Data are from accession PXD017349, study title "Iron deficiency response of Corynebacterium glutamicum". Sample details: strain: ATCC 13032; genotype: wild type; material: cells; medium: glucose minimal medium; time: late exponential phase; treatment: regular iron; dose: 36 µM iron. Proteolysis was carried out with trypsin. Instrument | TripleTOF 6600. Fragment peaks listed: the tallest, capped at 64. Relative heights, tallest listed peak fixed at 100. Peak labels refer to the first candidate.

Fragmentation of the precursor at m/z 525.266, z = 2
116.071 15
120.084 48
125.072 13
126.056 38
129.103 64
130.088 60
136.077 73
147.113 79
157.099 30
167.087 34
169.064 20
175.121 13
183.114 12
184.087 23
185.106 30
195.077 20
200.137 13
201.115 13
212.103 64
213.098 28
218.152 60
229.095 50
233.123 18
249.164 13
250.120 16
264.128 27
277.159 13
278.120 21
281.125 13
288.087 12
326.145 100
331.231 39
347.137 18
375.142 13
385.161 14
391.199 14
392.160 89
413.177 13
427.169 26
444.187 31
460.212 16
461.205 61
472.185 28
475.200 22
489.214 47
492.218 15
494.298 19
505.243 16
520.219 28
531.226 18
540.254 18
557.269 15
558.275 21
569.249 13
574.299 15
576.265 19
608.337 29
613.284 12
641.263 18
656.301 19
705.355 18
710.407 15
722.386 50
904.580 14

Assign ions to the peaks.
147.113 = y1 +K, 218.152 = y2 +A, 331.231 = y3 +L, 494.298 = y4 +Y, 608.337 = y5 +N, 722.386 = y6 +N, 129.103 = y1-H2O, 130.088 = y1-NH3, 705.355 = y6-NH3, 116.071 = a1, 326.145 = internal PNN, 391.199 = internal NYL, 392.160 = internal NNY, 413.177 = internal SPNN, 489.214 = internal PNNY, 505.243 = internal NNYL, 136.077 = Imm-Y

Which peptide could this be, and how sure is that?
[+42.0106]-TSPNNYLAK (0.99)

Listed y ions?
y1, y2, y3, y4, y5 and y6.

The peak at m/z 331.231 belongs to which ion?
It is y3 at m/z 331.231: the last 3 residues (LAK), charge 1+.

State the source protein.
Cell division protein FtsZ (ftsZ, P94337), residues 2 to 10.

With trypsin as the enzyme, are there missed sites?
Missed sites: 0.